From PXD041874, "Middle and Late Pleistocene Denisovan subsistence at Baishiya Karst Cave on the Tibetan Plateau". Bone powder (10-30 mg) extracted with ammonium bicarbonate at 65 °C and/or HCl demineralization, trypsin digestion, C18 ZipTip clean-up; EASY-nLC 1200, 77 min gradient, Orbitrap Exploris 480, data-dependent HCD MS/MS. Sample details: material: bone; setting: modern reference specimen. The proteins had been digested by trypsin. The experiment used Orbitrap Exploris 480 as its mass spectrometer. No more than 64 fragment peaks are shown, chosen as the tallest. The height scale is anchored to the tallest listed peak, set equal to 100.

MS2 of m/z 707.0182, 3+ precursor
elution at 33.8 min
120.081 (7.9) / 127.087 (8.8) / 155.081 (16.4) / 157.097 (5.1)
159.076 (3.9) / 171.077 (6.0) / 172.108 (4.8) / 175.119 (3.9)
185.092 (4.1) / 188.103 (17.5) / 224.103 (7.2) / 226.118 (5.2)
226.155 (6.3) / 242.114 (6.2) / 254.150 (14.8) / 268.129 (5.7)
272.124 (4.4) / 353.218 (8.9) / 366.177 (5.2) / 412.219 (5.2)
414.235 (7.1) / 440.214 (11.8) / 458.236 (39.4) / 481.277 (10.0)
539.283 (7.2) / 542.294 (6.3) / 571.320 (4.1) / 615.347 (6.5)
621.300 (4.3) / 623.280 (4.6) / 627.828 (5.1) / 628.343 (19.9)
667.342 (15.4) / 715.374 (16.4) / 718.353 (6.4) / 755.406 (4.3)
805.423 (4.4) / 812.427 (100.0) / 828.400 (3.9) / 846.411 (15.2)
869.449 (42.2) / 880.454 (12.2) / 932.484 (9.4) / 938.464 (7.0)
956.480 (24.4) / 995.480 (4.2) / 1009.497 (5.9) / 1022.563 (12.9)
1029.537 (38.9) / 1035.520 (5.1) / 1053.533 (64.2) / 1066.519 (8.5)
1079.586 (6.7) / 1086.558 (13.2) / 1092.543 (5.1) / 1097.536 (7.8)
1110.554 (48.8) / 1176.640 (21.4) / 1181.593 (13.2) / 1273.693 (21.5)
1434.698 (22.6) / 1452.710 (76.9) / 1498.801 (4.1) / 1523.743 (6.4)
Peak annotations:
- 175.12: y1 +R
- 458.24: y4 +PGE
- 571.32: y5 +L
- 628.34: y6 +G
- 715.37: y7 +S
- 812.43: y8 +P
- 869.45: y9 +G
- 956.48: y10 +S
- 1053.53: y11 +P
- 1110.55: y12 +G
- 1181.59: y13 +A
- 1452.71: y16 +P[Oxidation]GT
- 1523.74: y17 +A
- 440.21: b5
- 539.28: b6 +V
- 667.34: b8 +GA
- 938.46: b11 +P[Oxidation]GT
- 1009.50: b12 +A
- 1066.52: b13 +G
- 1035.52: y11-H2O
- 1092.54: y12-H2O
- 1434.70: y16-H2O
- 159.08: a2
- 412.22: a5
- 127.09: int(PG-CO)
- 155.08: int(PG)
- 157.10: int(GV)
- 171.08: int(P[Oxidation]G)
- 185.09: int(AP[Oxidation])
- 226.12: int(AGP)
- 242.11: int(GAP[Oxidation])
- 254.15: int(PGV)
- 272.12: int(P[Oxidation]GT)
- 353.22: int(PGVV)
- 481.28: int(PGVVGA)
Peptide matches: {"GEPGVVGAP[Oxidation]GTAGPSGPSGLPGER": "likely, 70%"}